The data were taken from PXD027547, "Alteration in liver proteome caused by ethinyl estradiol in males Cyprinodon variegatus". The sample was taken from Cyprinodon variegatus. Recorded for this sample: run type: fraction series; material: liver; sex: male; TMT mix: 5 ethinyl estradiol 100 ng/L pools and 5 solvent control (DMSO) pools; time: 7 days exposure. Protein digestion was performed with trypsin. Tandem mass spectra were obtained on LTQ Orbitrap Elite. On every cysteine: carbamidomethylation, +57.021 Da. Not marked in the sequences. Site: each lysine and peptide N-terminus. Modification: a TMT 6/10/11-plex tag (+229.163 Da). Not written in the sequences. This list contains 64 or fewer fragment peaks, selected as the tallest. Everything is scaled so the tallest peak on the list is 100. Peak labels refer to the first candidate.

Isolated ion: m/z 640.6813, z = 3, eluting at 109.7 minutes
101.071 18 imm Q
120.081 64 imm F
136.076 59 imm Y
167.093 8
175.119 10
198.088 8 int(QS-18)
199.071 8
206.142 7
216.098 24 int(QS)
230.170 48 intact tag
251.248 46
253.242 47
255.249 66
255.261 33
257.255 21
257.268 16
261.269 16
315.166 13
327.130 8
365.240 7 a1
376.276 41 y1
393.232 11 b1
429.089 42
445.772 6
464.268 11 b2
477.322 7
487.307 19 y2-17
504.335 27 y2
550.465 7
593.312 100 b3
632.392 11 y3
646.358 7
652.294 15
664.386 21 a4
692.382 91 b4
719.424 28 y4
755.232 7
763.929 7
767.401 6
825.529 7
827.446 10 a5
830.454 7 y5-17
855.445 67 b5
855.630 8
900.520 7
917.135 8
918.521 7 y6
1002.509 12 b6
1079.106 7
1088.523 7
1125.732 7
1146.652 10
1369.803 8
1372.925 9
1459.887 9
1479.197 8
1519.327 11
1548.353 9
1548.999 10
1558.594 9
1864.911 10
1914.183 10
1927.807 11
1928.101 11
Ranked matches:
#1 YAEVYFAQSQQK: almost certain
Modified residues: only the fixed ones | Elemental formula: C83[13C]8H136N18[15N]2O25 | Theoretical neutral mass: 1919.0195 Da | Intensity explained: 54% | Bond coverage: 10 of 11 | Source protein: Malectin (A0A3Q2DXQ0) | Observed mass: 1919.022 Da | Order not fixed by the main ion series: A7-Q8